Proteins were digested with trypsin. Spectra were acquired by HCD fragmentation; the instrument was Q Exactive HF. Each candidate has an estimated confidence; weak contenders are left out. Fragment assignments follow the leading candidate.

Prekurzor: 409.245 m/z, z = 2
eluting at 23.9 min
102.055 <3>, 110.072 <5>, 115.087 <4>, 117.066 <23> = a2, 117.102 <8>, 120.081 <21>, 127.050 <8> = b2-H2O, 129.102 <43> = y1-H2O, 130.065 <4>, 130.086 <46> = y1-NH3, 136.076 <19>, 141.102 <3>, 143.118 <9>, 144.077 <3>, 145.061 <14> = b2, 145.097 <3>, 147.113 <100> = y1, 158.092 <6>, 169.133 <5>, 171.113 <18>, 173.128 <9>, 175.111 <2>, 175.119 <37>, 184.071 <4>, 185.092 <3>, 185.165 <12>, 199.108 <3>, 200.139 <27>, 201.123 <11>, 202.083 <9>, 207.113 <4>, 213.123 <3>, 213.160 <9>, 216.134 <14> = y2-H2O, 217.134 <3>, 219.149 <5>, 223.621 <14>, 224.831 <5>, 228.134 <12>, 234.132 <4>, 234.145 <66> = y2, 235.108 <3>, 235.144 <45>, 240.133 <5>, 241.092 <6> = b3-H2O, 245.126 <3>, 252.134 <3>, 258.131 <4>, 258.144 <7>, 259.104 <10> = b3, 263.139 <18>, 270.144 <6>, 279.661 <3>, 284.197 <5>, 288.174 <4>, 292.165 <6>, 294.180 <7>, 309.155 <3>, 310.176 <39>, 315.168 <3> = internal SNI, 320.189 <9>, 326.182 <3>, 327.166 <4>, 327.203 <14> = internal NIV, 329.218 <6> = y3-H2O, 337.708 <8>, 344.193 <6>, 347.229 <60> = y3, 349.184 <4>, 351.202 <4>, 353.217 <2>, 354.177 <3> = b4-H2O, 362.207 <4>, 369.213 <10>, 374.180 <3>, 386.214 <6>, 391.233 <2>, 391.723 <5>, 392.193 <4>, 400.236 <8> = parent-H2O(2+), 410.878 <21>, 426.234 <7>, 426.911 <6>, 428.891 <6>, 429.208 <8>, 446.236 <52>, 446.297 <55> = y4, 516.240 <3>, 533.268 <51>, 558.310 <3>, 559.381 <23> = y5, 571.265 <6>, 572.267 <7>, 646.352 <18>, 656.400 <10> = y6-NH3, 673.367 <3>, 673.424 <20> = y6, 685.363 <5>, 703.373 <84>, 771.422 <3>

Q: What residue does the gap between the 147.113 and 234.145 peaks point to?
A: Subtraction gives 87.032, which matches the residue mass of serine (S) (87.032).

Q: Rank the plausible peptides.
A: GSNIVLSK (probable, 90%)
Further peaks fit a co-eluting peptide: IGLSPSSR (2+), giving b2 171.113, y1 175.119, b3 284.197, y3 349.184, y4 446.236, y5 533.268, y6 646.352, y7 703.373